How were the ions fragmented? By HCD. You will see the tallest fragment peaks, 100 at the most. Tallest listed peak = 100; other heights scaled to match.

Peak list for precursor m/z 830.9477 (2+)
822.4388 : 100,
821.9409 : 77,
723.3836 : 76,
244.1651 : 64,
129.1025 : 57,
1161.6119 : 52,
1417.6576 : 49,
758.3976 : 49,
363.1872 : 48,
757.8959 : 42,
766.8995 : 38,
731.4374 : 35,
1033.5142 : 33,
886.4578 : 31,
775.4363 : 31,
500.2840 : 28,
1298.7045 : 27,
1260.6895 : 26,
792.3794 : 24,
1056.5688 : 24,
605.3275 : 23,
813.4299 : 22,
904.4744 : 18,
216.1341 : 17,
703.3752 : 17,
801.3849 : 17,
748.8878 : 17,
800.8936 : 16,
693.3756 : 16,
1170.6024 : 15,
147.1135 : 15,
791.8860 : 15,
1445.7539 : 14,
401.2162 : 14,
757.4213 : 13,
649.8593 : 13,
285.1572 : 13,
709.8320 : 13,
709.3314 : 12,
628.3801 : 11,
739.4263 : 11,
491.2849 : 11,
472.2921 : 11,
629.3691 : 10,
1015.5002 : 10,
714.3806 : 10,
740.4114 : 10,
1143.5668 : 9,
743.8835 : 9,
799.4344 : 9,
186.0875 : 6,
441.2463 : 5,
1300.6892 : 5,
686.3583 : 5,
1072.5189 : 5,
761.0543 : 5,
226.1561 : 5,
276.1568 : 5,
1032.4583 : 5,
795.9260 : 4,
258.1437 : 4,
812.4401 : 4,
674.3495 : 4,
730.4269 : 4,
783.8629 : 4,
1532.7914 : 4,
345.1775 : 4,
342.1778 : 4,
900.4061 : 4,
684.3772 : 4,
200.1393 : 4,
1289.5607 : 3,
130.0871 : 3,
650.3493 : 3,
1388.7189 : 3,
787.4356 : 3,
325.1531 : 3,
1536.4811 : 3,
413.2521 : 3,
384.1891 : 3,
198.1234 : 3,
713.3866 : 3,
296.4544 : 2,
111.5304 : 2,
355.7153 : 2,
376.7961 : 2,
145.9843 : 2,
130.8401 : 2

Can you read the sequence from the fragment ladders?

The neutral mass is 1659.881 Da for the 2+ precursor at m/z 830.9477.

Starting from water plus a proton (19.018), the y series reads from the C-terminus:
y1 147.1135: +128.0957 = K
y2 276.1568: +129.0433 = E
y3 363.1872: +87.0304 = S
y4 491.2849: +128.0977 = K
y5 605.3275: +114.0426 = N
y7 775.4363: +170.1088 = possibly A + V, or G + L/I
y8 904.4744: +129.0381 = E
y9 1033.5142: +129.0398 = E
y10 1161.6119: +128.0977 = K
y11 1260.6895: +99.0776 = V
y13 1445.7539: +185.0644 = possibly A + N, or G + Q
Whole peptide (MH+) minus the last y ion: 215.13 = possibly K + S

The b series goes from the N-terminus, and its starting value is a proton (1.007):
b2 216.1341: +215.1268 = possibly K + S
b4 401.2162: +185.0821 = possibly A + N, or G + Q
b5 500.2840: +99.0678 = V
b6 628.3801: +128.0961 = K
b7 757.4213: +129.0412 = E
b8 886.4578: +129.0365 = E
b10 1056.5688: +170.1110 = possibly A + V, or G + L/I
b11 1170.6024: +114.0336 = N
b12 1298.7045: +128.1021 = K
From the final b ion to the full peptide (MH+, water subtracted): 344.17 = a gap (residues unknown)

So far the sequence reads <gap 215.1268><gap 185.0821>VKEE<gap 170.1110>NKSEK, with masses in place of the unread parts.

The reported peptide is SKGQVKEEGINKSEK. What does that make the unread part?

SK accounts for the 215.1268 gap (calc. 215.127).
GQ accounts for the 185.0821 gap (calc. 185.080).
GI accounts for the 170.1110 gap (calc. 170.106).
Peptide mass: 1659.879 Da (calculated).

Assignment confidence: 99%
Assigned peaks:
129.1025 y1-H2O
130.0871 y1-NH3
147.1135 y1
186.0875 internal-GQ
198.1234 b2-H2O
216.1341 b2
258.1437 y2-H2O
276.1568 y2
285.1572 internal-GQV
345.1775 y3-H2O
363.1872 y3
384.1891 b4-NH3
401.2162 b4
413.2521 internal-KGQV
472.2921 a5
491.2849 y4
500.2840 b5
605.3275 y5
628.3801 b6
649.8593 b12^2+
684.3772 b13-H2O^2+
686.3583 y12-NH3^2+
693.3756 b13^2+
714.3806 y13-H2O^2+
723.3836 y13^2+
748.8878 b14-H2O^2+
757.4213 b7
757.8959 b14^2+
758.3976 y7-NH3
775.4363 y7
787.4356 y14^2+
821.9409 precursor-H2O^2+
822.4388 precursor-NH3^2+
886.4578 b8
904.4744 y8
1015.5002 y9-H2O
1033.5142 y9
1056.5688 b10
1161.6119 y10
1170.6024 b11
1260.6895 y11
1298.7045 b12
1388.7189 y12
1445.7539 y13